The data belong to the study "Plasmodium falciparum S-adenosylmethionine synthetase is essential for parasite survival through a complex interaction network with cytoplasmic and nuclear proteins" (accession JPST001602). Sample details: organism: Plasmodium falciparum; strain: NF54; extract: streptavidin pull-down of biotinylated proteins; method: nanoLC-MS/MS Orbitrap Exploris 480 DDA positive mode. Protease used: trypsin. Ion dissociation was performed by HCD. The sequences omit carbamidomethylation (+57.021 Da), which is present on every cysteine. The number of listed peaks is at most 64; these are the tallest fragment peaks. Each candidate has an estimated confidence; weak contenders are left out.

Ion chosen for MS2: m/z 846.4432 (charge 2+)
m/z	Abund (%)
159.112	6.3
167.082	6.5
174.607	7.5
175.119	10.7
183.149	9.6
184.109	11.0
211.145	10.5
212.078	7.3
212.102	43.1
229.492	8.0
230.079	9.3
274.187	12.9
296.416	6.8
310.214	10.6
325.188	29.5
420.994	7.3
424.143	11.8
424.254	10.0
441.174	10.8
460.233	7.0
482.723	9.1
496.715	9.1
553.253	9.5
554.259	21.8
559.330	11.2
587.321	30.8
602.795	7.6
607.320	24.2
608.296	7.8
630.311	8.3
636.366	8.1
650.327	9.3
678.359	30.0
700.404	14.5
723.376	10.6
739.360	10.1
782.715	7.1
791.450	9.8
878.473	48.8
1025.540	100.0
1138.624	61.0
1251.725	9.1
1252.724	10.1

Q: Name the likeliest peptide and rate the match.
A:
- DNPNLLFSIAGFEVR - 0.99

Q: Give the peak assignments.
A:
175.119 → y1
184.109 → internal NP-CO
212.102 → internal NP
230.079 → b2
274.187 → y2
325.188 → internal PNL
424.143 → b4-NH3
441.174 → b4
554.259 → b5
607.320 → y5
650.327 → b6-NH3
678.359 → y6
791.450 → y7
878.473 → y8
1025.540 → y9
1138.624 → y10
1251.725 → y11
1252.724 → y11 M+1

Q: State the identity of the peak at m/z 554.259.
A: At m/z 554.259: b5, corresponding to the first 5 residues (DNPNL), charge 1+.

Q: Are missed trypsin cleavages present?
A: No missed cleavages.

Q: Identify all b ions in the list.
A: b2, b4 and b5.

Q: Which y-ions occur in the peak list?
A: y1, y2, y5, y6, y7, y8, y9, y10 and y11.